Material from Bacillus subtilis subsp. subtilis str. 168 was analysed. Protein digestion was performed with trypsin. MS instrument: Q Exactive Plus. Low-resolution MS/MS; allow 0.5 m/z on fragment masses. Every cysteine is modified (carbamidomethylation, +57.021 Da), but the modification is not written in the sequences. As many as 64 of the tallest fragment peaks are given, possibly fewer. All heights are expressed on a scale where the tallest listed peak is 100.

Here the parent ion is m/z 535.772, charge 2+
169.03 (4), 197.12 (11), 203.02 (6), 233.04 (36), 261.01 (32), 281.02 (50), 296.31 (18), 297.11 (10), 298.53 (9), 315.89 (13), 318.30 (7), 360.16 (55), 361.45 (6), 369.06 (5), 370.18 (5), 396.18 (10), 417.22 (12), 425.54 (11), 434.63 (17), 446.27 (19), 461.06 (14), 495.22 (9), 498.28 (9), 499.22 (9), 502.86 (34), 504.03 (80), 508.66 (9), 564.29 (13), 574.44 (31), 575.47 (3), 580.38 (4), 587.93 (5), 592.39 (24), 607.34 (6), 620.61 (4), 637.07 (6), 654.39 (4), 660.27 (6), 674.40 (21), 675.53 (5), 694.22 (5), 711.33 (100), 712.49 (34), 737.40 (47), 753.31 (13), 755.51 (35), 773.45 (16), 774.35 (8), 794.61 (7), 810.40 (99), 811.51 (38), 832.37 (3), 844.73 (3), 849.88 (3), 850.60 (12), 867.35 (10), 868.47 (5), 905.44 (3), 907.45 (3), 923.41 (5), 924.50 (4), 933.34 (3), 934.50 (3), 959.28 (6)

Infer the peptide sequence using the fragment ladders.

Precursor at m/z 535.772 and 2+, hence neutral mass 1069.529 Da.

Stepping through the y ions from the C-terminus, beginning from water plus a proton (19.018):
y? 417.22: +398.20 = an open gap
y? 564.29: +147.07 = a mass that would fit F, or M(+15.99)
y? 711.33: +147.04 = F
y? 810.40: +99.07 = V
y? 923.41: +113.01 = L/I
From the final y ion to the full peptide (MH+): 147.13 = a mass that would fit F, or M(+15.99)

b ions, from the N-terminus, starting at a proton (1.007):
b2 261.01: +260.00 = a gap (could be E + M, or F + L/I, or L/I + M(+15.99), or P + Y, in either order)
b3 360.16: +99.15 = V
b5 654.39: +294.23 = a gap (could be F + F, or F + M(+15.99), or M + Y, or M(+15.99) + M(+15.99), in either order)
b6 753.31: +98.92 = V
b7 867.35: +114.04 = N
Gap from the last b ion to MH+ - H2O: 185.18 = a gap (could be A + N, or G + K/Q, in either order)

From these steps alone: [147.13 Da]LVF[147.07 Da]VN[185.18 Da]. Mass does not tell L from I, so L stands for either.

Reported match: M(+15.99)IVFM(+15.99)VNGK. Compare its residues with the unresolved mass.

147.13 = M(+15.99) (calculated 147.035)
147.07 = M(+15.99) (calculated 147.035)
185.18 = GK (calculated 185.116)
The peptide's calculated mass is 1069.530 Da.

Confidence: 99%
Peak labels: 417.22 [y4]; 564.29 [y5]; 711.33 [y6]; 810.40 [y7]; 923.41 [y8]; 261.01 [b2]; 360.16 [b3]; 654.39 [b5]; 753.31 [b6]; 867.35 [b7]; 694.22 [y6-17]; 905.44 [y8-18]; 907.45 [b8-17]; 233.04 [a2]; 712.49 [y6 13C]; 811.51 [y7 13C]; 868.47 [b7 13C]